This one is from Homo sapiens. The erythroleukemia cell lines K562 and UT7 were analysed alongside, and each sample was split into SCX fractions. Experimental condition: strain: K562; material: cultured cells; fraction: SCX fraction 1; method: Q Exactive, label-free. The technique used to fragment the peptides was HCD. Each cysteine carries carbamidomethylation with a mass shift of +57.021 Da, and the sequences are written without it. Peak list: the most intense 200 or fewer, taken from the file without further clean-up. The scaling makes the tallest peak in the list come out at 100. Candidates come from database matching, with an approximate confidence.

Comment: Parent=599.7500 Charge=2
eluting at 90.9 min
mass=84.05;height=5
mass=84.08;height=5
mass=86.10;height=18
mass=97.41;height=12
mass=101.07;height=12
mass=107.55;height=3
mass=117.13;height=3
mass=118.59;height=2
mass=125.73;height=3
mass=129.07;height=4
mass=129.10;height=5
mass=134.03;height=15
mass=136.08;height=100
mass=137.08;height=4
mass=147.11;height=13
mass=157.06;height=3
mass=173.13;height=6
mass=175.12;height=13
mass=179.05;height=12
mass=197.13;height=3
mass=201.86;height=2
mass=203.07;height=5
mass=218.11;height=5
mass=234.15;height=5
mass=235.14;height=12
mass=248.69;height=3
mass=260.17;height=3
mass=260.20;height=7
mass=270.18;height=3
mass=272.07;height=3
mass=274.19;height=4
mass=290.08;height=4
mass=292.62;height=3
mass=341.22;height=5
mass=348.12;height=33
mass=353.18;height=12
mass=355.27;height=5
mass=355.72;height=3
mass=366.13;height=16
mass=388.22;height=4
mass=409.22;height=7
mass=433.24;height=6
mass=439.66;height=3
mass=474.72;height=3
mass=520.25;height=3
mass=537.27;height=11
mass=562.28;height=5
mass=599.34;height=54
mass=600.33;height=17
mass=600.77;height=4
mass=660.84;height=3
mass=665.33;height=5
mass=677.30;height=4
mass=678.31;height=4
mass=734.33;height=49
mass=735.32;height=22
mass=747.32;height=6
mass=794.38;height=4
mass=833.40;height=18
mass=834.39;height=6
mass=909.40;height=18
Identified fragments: imm. E-H2O (84.05), imm. K-NH3 (84.08), imm. Q (101.07), y1-H2O (129.10), imm. Y (136.08), imm. Y isotope (137.08), y1 (147.11), y2 (234.15), y4 (433.24), y5 (562.28), y6 (677.30), y7 (734.33), y8 (833.40)
Best hit: (ac)-CYVGDEAQSK
Confidence in the match: 0.90
Monoisotopic mass: 1197.4972 Da
Error: -9.8 ppm
Matched intensity: 37%
Backbone bonds with an ion: 7 of 9
From protein: Beta-actin-like protein 2 (ACTBL2, Q562R1)
Position in protein: 53-62
Protein's organism: Homo sapiens